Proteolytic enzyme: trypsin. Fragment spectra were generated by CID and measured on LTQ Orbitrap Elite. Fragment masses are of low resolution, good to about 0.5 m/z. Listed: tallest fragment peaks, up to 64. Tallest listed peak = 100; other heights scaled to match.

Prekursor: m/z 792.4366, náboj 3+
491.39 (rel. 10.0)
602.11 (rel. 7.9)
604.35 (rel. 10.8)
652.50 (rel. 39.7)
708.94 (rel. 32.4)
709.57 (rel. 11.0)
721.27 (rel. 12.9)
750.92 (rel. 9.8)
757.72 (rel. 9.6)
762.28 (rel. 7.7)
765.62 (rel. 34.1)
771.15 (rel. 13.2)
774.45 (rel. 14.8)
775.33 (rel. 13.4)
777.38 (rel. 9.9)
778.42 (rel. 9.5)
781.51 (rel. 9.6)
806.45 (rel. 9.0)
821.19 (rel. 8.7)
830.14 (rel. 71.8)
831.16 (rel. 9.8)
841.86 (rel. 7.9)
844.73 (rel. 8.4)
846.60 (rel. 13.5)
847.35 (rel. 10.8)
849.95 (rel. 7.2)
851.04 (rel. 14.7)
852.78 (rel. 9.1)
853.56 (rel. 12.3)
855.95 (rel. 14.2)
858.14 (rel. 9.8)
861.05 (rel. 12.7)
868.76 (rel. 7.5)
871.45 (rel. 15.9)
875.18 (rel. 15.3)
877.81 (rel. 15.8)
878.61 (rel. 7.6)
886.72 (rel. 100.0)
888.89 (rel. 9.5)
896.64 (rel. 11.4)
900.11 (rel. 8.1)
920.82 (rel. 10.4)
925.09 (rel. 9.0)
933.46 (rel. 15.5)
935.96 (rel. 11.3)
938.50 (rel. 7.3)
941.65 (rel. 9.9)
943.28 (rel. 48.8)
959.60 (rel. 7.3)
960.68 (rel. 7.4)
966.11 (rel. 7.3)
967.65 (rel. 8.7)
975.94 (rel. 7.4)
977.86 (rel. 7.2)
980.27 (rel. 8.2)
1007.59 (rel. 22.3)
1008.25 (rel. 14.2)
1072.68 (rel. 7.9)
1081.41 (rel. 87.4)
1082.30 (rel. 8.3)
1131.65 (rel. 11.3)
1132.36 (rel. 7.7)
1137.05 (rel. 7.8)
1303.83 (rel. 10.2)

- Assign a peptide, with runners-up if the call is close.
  {"ITFEILEIIPDDVNQNFKVK": "99%"}

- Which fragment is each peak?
  b4: 491.39
b5: 604.35
y11++: 652.50
y12++: 708.94
y18+++: 721.27
y13++: 765.62
y14++: 830.14
b7: 846.60
b15++: 871.45
y15++: 886.72
y16++: 943.28
y17++: 1007.59
b9: 1072.68
y18++: 1081.41
y19++: 1131.65
y11: 1303.83

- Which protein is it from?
  Adhesin (MHJ_0194, Q4AAD6, Mesomycoplasma hyopneumoniae), residues 115 to 134.

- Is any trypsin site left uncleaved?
  1, namely after K18.

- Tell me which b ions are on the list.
  b4, b5, b7, b9 and b15.

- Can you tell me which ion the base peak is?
  That's y15++ at m/z 886.72, in other words the last 15 residues (LEIIPDDVNQNFKVK), charge 2+.